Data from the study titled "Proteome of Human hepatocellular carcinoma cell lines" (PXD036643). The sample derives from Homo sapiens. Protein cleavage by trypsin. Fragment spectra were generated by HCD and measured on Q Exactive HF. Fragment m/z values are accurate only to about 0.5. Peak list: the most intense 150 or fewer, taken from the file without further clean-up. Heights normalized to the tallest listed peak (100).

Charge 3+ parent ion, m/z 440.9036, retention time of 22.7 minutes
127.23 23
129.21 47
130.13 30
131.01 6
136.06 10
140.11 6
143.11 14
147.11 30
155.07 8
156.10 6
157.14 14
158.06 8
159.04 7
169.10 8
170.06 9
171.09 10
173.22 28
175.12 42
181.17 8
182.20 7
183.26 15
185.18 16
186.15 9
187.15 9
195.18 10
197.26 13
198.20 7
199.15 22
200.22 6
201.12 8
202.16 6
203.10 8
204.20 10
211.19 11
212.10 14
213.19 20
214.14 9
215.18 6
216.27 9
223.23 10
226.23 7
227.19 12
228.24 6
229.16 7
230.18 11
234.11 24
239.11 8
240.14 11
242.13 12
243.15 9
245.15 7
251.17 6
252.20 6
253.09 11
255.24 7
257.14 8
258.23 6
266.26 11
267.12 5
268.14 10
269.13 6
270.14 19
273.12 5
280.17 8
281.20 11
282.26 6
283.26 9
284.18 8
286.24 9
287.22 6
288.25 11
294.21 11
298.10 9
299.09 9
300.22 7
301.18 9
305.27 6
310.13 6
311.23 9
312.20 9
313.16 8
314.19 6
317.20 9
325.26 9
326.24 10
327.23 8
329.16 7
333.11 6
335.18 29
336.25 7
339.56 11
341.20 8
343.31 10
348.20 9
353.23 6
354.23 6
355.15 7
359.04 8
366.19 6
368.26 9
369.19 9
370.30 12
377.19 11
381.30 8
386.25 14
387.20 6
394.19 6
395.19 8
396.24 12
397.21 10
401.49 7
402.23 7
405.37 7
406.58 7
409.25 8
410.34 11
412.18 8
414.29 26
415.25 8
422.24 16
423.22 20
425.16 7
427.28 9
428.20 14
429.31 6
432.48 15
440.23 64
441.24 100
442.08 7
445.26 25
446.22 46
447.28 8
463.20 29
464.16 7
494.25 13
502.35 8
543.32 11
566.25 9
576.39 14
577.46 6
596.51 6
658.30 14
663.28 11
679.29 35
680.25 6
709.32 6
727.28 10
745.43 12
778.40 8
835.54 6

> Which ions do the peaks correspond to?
{"147.11": "y1+", "230.18": "b2+", "234.11": "y2+", "301.18": "b3+", "335.18": "y3+", "414.29": "b4+", "415.25": "b4+ M+1", "445.26": "y4-H2O+ or y8-H2O++", "463.20": "y4+", "464.16": "y4+ M+1", "543.32": "b5+", "576.39": "y5+", "577.46": "y5+ M+1", "658.30": "b6+", "663.28": "y6+", "745.43": "b7+", "778.40": "y7+"}

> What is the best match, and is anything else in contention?
KTAIEDSIQTSK (very high)

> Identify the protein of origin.
Sterile alpha motif domain-containing protein 9 (SAMD9, Q5K651), residues 76 to 87.

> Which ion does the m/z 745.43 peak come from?
At m/z 745.43: b7+, corresponding to the first 7 residues (KTAIEDS), charge 1+.

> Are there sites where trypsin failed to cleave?
No cut occurred after K1, so the count is 1.

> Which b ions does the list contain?
b2, b3, b4, b5, b6 and b7.